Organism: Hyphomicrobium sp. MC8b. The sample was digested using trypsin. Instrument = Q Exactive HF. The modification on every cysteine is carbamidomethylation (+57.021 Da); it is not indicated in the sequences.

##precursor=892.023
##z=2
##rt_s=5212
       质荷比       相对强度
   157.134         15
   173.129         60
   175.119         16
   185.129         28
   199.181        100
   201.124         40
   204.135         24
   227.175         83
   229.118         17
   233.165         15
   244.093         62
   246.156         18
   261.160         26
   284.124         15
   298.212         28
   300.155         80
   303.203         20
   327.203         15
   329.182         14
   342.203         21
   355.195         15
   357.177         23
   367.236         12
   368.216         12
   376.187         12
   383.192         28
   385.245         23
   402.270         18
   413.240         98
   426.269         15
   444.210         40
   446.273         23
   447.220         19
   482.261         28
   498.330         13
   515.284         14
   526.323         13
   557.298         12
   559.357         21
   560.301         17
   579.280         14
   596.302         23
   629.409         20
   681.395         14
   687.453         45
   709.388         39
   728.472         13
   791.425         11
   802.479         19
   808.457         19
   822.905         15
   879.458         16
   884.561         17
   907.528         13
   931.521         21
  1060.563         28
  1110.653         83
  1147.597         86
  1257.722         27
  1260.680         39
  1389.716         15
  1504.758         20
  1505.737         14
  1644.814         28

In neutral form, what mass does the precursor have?
1782.031 Da, the result of (m/z minus 1.00728) times 2.

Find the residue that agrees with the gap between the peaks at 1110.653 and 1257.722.
The observed gap, 147.069, agrees with the residue mass of phenylalanine (F), 147.068.

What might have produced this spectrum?
IIADIFPEGVVNIVVGK
Certainty: 0.99

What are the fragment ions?
y2 at 204.135, y3 at 303.203, y4 at 402.270, y7 at 728.472, y9 at 884.561, y11 at 1110.653, y12 at 1257.722, b2 at 227.175, b3 at 298.212, b4 at 413.240, b5 at 526.323, y4-NH3 at 385.245, y5-NH3 at 498.330, a2 at 199.181, internal PEG at 284.124, internal IAD at 300.155, internal VNI at 327.203, internal DIF at 376.187, internal PEGV at 383.192, internal VVNI at 426.269, internal PEGVV at 482.261, internal PEGVVN at 596.302
Likely co-fragmented peptide: SLQDIIAILGM[+15.9949]DELSEEDKLTVAR/3 at m/z 892.46, with y1 at 175.119, b2 at 201.124, y2 at 246.156, b3 at 329.182, b4 at 444.210, y4 at 446.273, y5 at 559.357, y6 at 687.453, y7 at 802.479, y8 at 931.521, y9 at 1060.563, y10 at 1147.597, y11 at 1260.680, y12 at 1389.716, y13 at 1504.758